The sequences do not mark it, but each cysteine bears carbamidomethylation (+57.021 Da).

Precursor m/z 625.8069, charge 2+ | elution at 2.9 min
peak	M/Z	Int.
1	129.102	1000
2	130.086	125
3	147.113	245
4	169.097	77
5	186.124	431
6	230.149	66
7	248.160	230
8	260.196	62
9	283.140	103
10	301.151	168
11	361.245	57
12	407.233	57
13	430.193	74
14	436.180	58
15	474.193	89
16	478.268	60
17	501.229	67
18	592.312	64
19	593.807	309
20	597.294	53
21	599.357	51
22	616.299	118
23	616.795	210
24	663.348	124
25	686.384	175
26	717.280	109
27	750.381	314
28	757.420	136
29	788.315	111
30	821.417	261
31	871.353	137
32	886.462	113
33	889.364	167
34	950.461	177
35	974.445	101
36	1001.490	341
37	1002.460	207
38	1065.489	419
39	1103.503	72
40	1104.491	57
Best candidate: GKDEASANAM(ox)LK
Reliability: 99%
Calculated monoisotopic mass: 1249.5973 Da | Precursor mass error: +1.6 ppm | Share of listed intensity explained: 77% | Bonds covered: 11 of 11 | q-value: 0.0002 | Protein match: Spectrin beta chain, non-erythrocytic 1 (SPTBN1, A0A2B4S1X7) | Protein's organism: Stylophora pistillata | Observed mass: 1249.599 Da | Order not fixed by the main ion series: none
Explained peaks: y1 = 147.11 | y2 = 260.20 | y3 = 407.23 | y4 = 478.27 | y5 = 592.31 | y6 = 663.35 | y7 = 750.38 | y8 = 821.42 | y9 = 950.46 | y10 = 1065.49 | y11++ = 597.29 | b2 = 186.12 | b3 = 301.15 | b4 = 430.19 | b5 = 501.23 | b11 = 1104.49 | y1-H2O = 129.10 | y1-NH3 = 130.09 | y7-CH4SO = 686.38 | y8-CH4SO = 757.42 | y9-CH4SO = 886.46 | y10-CH4SO = 1001.49 | b2-NH3 = 169.10 | b3-H2O = 283.14 | precursor-CH4SO++ = 593.81 | precursor-H2O++ = 616.80

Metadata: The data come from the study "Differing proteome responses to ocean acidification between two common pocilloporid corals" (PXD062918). The biological material was derived from Stylophora pistillata. Sample details: material: whole body tissue; treatment: seawater pCO2 ~940 ppm; time: 62 days; medium: seawater at 28 C; method: Q Exactive HF, label-free. Digestion enzyme: trypsin. The fragments were produced by HCD.